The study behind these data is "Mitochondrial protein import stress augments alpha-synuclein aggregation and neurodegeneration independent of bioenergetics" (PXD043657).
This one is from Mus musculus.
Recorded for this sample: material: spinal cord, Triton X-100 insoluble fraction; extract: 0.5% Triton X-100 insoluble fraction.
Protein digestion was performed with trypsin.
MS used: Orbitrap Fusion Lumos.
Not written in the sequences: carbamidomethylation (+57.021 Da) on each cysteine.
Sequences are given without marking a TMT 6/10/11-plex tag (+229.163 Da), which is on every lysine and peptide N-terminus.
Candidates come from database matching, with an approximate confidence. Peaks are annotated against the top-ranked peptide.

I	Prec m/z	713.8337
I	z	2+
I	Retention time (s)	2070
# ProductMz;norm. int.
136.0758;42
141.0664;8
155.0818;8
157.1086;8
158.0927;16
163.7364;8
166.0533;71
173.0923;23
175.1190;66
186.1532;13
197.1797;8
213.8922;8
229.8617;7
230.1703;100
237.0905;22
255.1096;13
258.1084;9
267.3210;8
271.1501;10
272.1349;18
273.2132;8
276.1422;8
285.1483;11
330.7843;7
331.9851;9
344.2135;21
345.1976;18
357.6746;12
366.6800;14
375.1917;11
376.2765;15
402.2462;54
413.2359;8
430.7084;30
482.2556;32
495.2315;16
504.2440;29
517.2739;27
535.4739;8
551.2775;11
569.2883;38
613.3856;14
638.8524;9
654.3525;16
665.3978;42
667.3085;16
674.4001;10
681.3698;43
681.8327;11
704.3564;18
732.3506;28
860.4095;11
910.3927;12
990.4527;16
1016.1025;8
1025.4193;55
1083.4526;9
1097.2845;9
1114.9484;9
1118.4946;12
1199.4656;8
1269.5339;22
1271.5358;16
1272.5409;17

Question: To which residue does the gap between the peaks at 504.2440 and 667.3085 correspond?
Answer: Measured gap 163.0645 versus residue mass 163.0633: a match to tyrosine (Y).

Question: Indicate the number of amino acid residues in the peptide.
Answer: Peptide length = 9 residues.

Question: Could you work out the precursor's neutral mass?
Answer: The value is 1425.653 Da, the product of (m/z − 1.00728) and 2.

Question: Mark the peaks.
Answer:
136.0758 → immonium Y
157.1086 → y1-H2O
158.0927 → y1-NH3
175.1190 → y1
230.1703 → cleaved tag
271.1501 → y2-H2O
272.1349 → y2-NH3
344.2135 → b1
402.2462 → y3
504.2440 → b2
517.2739 → y4
667.3085 → b3
910.3927 → b5
1025.4193 → b6
1083.4526 → y8

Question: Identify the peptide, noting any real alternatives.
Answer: NCYQDDINR (99%)

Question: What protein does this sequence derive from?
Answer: Ubiquitin carboxyl-terminal hydrolase 8 (Usp8, Q80U87), residues 770 to 778.

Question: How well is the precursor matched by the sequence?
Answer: The computed m/z is 713.8328; the error is therefore +1.3 ppm.

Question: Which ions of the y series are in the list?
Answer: y1, y3, y4 and y8.